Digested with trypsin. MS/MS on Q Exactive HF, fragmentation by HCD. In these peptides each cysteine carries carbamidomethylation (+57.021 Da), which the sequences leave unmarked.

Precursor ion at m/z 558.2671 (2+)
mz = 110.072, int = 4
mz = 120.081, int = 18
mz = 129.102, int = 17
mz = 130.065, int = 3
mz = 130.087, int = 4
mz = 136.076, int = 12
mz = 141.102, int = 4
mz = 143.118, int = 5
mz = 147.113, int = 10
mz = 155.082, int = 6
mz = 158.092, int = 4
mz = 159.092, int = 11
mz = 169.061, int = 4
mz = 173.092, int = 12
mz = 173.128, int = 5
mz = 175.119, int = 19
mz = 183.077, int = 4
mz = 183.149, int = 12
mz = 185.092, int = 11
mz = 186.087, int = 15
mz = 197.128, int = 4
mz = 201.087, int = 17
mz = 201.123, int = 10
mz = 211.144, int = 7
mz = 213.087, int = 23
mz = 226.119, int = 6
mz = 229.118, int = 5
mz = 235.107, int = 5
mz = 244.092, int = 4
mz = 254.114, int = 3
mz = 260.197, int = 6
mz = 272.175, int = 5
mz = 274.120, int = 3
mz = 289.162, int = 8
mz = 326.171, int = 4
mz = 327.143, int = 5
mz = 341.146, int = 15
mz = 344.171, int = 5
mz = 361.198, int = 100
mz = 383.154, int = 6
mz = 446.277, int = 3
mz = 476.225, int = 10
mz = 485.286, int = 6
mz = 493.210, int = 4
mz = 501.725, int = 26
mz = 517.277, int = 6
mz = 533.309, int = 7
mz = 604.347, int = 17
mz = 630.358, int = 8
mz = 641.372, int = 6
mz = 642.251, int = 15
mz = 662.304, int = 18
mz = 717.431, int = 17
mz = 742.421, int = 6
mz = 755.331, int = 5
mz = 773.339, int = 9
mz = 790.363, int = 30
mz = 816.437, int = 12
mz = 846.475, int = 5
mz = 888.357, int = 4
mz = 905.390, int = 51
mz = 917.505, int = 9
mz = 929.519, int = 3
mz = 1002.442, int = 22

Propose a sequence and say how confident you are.
LPDQWDWR (very strong)

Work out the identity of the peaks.
175.119 (y1); 361.198 (y2); 476.225 (y3); 662.304 (y4); 790.363 (y5); 905.390 (y6); 1002.442 (y7); 501.725 (y7^2); 211.144 (b2); 326.171 (b3); 755.331 (b6); 158.092 (y1-NH3); 344.171 (y2-NH3); 773.339 (y5-NH3); 888.357 (y6-NH3); 493.210 (y7-NH3^2); 183.149 (a2); 185.092 (PD-CO internal); 213.087 (PD internal); 244.092 (DQ internal); 341.146 (PDQ internal); 642.251 (PDQWD internal); 159.092 (imm(W))

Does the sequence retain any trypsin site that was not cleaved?
No, none.

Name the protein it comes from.
C1 family cathepsin L11 (GEV33_011899, A0A0B5IZ56), residues 333 to 340.

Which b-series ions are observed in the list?
b2, b3 and b6.

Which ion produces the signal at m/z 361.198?
m/z 361.198 is identified as y2, representing the last 2 residues (WR), charge 1+.